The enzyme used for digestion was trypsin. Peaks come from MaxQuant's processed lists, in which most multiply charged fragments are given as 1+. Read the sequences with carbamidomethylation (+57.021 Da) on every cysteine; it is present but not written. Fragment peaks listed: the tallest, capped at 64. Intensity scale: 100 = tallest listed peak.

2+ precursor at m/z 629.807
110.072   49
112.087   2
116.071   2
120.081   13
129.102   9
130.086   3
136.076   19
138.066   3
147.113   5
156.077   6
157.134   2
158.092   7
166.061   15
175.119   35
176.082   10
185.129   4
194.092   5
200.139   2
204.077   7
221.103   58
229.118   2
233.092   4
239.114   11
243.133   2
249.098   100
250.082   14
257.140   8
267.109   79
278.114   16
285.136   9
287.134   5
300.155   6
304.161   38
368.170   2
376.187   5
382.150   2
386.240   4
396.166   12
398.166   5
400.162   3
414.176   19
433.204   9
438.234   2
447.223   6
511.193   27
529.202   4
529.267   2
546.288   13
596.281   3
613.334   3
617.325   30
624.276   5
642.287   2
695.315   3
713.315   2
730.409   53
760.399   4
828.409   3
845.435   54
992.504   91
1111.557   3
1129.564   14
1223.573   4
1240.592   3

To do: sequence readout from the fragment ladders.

Precursor m/z 629.807 at 2+ works out to 1257.599 Da neutral mass.

For the y series, read from the C-terminus and start from water plus a proton (19.018):
y1 175.119: +156.101 = R
y2 304.161: +129.042 = E
y3 433.204: +129.043 = E
y4 546.288: +113.084 = L/I
y5 617.325: +71.037 = A
y6 730.409: +113.084 = L/I
y7 845.435: +115.026 = D
y8 992.504: +147.069 = F
y9 1129.564: +137.060 = H
Difference between MH+ and the last y ion: 129.04 = E

The b series goes from the N-terminus, and its starting value is a proton (1.007):
b2 267.109: +266.102 = a gap, perhaps E + H
b3 414.176: +147.067 = F
b4 529.202: +115.026 = D
b5 642.287: +113.085 = L/I

EHFDLAIEER matches; calculated mass 1257.599 Da. Caveat: nothing in these steps tells L from I.

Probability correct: 0.99
Ion assignments: y1+ +R (175.119); y2+ +E (304.161); y3+ +E (433.204); y4+ +I (546.288); y5+ +A (617.325); y6+ +L (730.409); y7+ +D (845.435); y8+ +F (992.504); y9+ +H (1129.564); b2+ +EH (267.109); b3+ +F (414.176); b4+ +D (529.202); b5+ +L (642.287); y1-NH3+ (158.092); y2-NH3+ (287.134); y7-NH3+ (828.409); y9-H2O+ (1111.557); b2-H2O+ (249.098); b3-H2O+ (396.166); b4-H2O+ (511.193); b5-H2O+ (624.276); b6-H2O+ (695.315); a2+ (239.114); internal-LA-CO (157.134); internal-LA (185.129); internal-DL (229.118); internal-IE (243.133); internal-HF-CO (257.140); internal-HF (285.136); internal-DLA (300.155); internal-FDL (376.187); internal-HFD (400.162); internal-FDLA (447.223); immonium H (110.072); immonium R-NH3 (112.087); immonium F (120.081)